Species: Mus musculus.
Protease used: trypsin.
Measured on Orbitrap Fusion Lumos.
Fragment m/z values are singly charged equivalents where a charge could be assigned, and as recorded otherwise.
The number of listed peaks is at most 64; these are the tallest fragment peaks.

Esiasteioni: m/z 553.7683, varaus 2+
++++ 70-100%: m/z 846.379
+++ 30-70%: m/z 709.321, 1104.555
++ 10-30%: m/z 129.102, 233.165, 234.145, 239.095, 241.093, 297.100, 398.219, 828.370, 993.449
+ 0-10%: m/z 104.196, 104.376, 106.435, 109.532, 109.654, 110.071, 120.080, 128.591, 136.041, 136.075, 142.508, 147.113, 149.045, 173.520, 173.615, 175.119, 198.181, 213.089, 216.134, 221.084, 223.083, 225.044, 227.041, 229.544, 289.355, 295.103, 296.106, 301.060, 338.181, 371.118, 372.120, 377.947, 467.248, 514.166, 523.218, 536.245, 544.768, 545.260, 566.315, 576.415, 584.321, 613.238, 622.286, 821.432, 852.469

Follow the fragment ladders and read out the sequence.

The neutral mass calculated from the precursor m/z 553.7683 and charge 2+ is 1105.522 Da.

Starting from water plus a proton (19.018), the y series reads from the C-terminus:
y1 147.113: +128.095 = K
y2 234.145: +87.032 = S
y4 523.218: +289.073 = a gap that could be C(+57.02) + E
y5 622.286: +99.068 = V
y6 709.321: +87.035 = S
y7 846.379: +137.058 = H
y8 993.449: +147.070 = F
From the last y ion to the intact peptide (MH+): 113.08 = L/I

Reading from the N-terminal end, the b series starts at a proton (1.007):
b(n) 398.219: +397.212 = residues not identified by this step
b(n) 584.321: +186.102 = a gap that could be S + V

Partial sequence: LFHSV<gap 289.073>SK. L stands for leucine or isoleucine, which have the same mass.

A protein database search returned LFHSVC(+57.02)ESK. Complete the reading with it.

289.073: C(+57.02)E, 289.073 by calculation
Whole peptide: calculated 1105.523 Da, measured 1105.522.

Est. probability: 99%
Matched peaks: y1+ +K = 147.113, y2+ +S = 234.145, y4+ +C(+57.02)E = 523.218, y5+ +V = 622.286, y6+ +S = 709.321, y7+ +H = 846.379, y8+ +F = 993.449, b3+ +LFH = 398.219, b5+ +SV = 584.321, y1-H2O+ = 129.102, y2-H2O+ = 216.134, y7-H2O+ = 828.370, b5-H2O+ = 566.315, a2+ = 233.165, parent-H2O++ = 544.768, parent-NH3++ = 545.260, immonium H = 110.071, immonium F = 120.080